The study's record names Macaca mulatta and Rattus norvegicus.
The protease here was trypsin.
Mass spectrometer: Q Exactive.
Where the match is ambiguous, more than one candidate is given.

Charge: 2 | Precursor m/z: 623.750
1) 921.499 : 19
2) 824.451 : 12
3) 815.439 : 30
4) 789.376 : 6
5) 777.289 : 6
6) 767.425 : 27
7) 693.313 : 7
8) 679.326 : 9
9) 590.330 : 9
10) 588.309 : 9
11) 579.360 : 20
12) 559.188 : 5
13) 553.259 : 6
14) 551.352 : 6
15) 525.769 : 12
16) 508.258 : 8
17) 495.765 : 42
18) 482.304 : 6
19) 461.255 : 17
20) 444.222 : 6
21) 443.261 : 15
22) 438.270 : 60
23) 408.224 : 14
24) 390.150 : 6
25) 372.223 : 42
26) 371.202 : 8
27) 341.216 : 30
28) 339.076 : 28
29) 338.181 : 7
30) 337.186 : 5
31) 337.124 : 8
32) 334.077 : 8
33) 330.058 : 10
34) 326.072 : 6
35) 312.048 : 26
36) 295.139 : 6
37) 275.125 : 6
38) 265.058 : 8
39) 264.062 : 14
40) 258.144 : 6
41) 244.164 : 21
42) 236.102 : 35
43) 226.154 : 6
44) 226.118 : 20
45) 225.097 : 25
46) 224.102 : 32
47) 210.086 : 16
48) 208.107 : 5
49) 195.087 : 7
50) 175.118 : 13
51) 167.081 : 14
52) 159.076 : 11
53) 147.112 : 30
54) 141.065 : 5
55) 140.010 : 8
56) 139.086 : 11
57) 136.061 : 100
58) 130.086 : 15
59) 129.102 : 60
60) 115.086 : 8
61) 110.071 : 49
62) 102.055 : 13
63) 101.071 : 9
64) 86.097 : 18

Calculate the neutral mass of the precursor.
The value is 1245.485 Da, the product of (m/z − 1.00728) and 2.

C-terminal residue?
It is lysine (K).

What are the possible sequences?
{"S[+79.9663]PS[+79.9663]PQFAPQK": "confident"}

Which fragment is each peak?
m/z 129.10: y1-H2O
m/z 372.22: y3
m/z 815.44: y7
m/z 147.11: y1
m/z 443.26: y4
m/z 130.09: y1-NH3
m/z 408.22: y7 2+
m/z 167.08: b2-H3PO4
m/z 590.33: y5
m/z 101.07: immonium Q
m/z 334.08: b3-H3PO4
m/z 265.06: b2
m/z 140.01: a1
m/z 777.29: b7-H3PO4
m/z 258.14: y2-NH3
m/z 559.19: b5-H3PO4

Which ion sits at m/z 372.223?
The peak at m/z 372.223 is the ion y3, which here means the last 3 residues (PQK), charge 1+.

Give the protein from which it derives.
Protein Shroom2 (Shroom2, Q7TP36, Rattus norvegicus), residues 918 to 927 (shared; other genes: 2).

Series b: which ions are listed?
b2.

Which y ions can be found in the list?
y1, y3, y4, y5 and y7.